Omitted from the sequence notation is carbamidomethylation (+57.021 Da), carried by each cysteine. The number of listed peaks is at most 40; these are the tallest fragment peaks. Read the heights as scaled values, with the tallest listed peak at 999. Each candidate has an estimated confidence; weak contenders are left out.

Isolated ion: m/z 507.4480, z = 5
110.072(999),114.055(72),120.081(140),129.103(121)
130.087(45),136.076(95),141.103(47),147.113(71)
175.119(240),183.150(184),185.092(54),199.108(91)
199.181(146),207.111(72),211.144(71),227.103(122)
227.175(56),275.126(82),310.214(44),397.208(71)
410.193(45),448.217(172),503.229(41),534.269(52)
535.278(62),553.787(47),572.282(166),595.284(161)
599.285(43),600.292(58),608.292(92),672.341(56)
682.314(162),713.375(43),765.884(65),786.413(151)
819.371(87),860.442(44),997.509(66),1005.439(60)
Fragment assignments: 110.072 (H immonium); 114.055 (b1+); 120.081 (F immonium); 175.119 (y1+); 183.150 (int. PI-CO); 185.092 (b2+); 199.108 (int. PE-CO); 211.144 (int. PI); 227.103 (int. PE); 275.126 (int. HH); 397.208 (int. APEV); 410.193 (y7++); 448.217 (y4+); 503.229 (y9++); 534.269 (int. PIADH); 535.278 (int. HHLF); 572.282 (b15+++); 595.284 (y5+); 599.285 (y11-H2O++); 600.292 (int. PEVHH); 608.292 (y11++); 682.314 (y6+); 713.375 (int. PEVHHL); 819.371 (y7+); 1005.439 (y9+)
Sequences that fit:
- [+42.0106]-AAPEVHHLFHHPIADHSFSADR | 0.90
Mods: acetylation on the N-terminus; Error: -0.4 ppm; Explained intensity: 75%; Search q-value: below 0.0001; Source protein: Actin-related protein 2/3 complex subunit (NCU02781, Q7SE13); Location: 2-23; Protein's organism: Neurospora crassa; Residues the ladder does not order: P3-H11, P12-I13, A14-D15, S19-D21

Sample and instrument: Species sampled: Neurospora crassa. Recorded for this sample: strain: FGSC 2489; genotype: wild type; medium: Vogel's salts, pre-grown on 2% sucrose; treatment: D-galacturonic acid + L-rhamnose; dose: 1 mM each; time: 2 minute. Protein cleavage by trypsin. Acquisition was done on Q Exactive.